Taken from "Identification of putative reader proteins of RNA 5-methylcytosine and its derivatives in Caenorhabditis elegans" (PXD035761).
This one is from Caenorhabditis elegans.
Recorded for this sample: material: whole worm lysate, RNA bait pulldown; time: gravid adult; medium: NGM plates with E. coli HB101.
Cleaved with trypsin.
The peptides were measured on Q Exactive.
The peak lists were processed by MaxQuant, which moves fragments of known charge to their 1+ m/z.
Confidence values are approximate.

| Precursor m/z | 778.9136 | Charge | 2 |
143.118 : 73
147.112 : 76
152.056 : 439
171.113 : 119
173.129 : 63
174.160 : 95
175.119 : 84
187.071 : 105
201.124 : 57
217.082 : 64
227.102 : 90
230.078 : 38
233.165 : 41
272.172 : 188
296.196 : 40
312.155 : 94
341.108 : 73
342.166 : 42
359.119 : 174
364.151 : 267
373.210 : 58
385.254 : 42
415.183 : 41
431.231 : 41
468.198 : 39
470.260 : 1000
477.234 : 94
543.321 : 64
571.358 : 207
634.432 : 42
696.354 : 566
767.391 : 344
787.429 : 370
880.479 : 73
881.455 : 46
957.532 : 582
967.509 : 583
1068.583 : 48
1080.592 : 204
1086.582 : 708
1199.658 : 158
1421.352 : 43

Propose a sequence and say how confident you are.
- ISEFLSLAPEPPEK, secure, 99%

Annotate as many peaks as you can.
470.260 -> y4+ | 967.509 -> y9+ | 696.354 -> y6+ | 767.391 -> y7+ | 364.151 -> int. SEF | 1080.592 -> y10+ | 312.155 -> b3-H2O+ | 477.234 -> b4+ | 227.102 -> int. PE | 147.112 -> y1+ | 880.479 -> y8+ | 217.082 -> int. SE | 173.129 -> a2+ | 373.210 -> y3+ | 201.124 -> b2+

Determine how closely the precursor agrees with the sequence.
Theoretical m/z 778.9140; mass error -0.5 ppm.

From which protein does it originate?
Probable ATP-dependent RNA helicase spindle-E (ythc-2, Q20644), residues 811 to 824.